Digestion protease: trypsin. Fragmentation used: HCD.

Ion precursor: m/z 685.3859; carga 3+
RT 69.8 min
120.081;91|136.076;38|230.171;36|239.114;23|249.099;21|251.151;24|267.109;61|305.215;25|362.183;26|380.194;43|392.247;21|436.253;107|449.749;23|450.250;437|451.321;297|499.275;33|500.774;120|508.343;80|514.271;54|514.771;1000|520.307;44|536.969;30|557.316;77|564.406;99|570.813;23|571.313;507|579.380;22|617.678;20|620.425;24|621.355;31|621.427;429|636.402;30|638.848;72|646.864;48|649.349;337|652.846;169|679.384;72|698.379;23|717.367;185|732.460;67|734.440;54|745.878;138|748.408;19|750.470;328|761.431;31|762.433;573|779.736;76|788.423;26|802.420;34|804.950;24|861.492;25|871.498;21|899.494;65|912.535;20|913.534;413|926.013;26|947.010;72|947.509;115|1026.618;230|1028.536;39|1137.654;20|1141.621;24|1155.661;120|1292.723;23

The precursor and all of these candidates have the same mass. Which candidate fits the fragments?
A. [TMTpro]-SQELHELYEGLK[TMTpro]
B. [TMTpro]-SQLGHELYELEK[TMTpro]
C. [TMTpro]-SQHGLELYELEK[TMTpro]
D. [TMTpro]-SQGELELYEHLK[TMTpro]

A, namely [TMTpro]-SQELHELYEGLK[TMTpro]. Matches among the b and y ions: 23 for A, 4 for B, 4 for C and 6 for D.

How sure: firm, 99%
Peak annotations: b6²⁺ at 514.77; b4 at 762.43; b7²⁺ at 571.31; b5²⁺ at 450.25; y3 at 621.43; y5 at 913.53; b3 at 649.35; y4 at 750.47; y1 at 451.32; y6 at 1026.62; b9²⁺ at 717.37; b8²⁺ at 652.85; b10²⁺ at 745.88; y7 at 1155.66; y2 at 564.41; prec-H2O³⁺ at 679.38; y4-H2O at 732.46; b5 at 899.49; internal HE at 267.11; a4 at 734.44; y8²⁺ at 646.86; b2 at 520.31; internal ELH at 380.19; b6 at 1028.54; imm Y at 136.08; b11²⁺ at 802.42; a3 at 621.36; internal ELH-H2O at 362.18; intact tag at 305.22; b7 at 1141.62; internal LH at 251.15; y8 at 1292.72; internal HE-CO at 239.11; a5 at 871.50; b1 at 392.25; internal HE-H2O at 249.10; y7-H2O at 1137.65